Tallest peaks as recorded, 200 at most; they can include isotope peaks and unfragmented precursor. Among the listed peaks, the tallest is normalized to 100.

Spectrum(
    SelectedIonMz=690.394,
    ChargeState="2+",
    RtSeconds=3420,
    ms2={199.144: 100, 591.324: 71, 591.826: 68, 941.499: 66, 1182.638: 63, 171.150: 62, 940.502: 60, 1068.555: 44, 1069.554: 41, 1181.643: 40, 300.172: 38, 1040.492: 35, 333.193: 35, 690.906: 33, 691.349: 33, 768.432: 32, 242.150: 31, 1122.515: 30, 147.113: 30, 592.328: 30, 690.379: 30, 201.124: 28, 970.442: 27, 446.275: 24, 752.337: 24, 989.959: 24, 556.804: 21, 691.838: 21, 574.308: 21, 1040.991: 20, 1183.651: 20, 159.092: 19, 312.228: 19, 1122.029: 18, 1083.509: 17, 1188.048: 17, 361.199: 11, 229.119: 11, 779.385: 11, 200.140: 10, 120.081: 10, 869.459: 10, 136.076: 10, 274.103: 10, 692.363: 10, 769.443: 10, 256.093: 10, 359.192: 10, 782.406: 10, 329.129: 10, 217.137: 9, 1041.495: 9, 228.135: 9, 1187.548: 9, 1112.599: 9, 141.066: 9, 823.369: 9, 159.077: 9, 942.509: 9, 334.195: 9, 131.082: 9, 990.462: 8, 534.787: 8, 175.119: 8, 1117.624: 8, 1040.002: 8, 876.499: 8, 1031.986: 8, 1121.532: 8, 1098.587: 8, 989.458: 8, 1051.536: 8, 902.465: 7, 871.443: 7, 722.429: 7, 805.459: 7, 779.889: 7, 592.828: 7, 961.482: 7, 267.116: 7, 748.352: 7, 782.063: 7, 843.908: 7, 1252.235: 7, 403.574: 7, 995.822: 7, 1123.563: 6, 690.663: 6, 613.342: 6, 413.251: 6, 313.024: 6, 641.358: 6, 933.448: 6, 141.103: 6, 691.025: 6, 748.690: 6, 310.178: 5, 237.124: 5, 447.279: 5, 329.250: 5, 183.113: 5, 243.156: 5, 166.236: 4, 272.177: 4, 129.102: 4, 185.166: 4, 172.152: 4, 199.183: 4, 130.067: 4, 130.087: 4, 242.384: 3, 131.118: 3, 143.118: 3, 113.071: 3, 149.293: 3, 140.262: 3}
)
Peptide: VVLQAM(ox)YLLWK 0.99
Formula: C67H106N14O15S | Monoisotopic mass: 1378.7683 Da | Explained intensity: 43% | Source protein: Chitobiosyldiphosphodolichol beta-mannosyltransferase (ALG1, Q9BT22)
Ion assignments: 129.102 = y1-H2O | 130.087 = y1-NH3 | 136.076 = imm Y | 147.113 = y1 | 159.092 = imm W | 171.150 = a2 | 172.152 = a2 13C | 199.144 = b2 | 312.228 = b3 | 333.193 = y2 | 334.195 = y2 13C | 446.275 = y3 | 447.279 = y3 13C | 534.787 = y8 2+ | 591.324 = y9 2+ | 591.826 = y9 2+ 13C | 592.328 = y9 2+ 13C2 | 592.828 = y9 2+ 13C3 | 722.429 = y5 | 805.459 = y6-CH4SO | 869.459 = y6 | 876.499 = y7-CH4SO | 940.502 = y7 | 941.499 = y7 13C | 942.509 = y7 13C2 | 1051.536 = y8-NH3 | 1068.555 = y8 | 1069.554 = y8 13C | 1181.643 = y9

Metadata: The sample material stems from Homo sapiens. The protein sample was treated with trypsin for digestion. Fragmentation | HCD.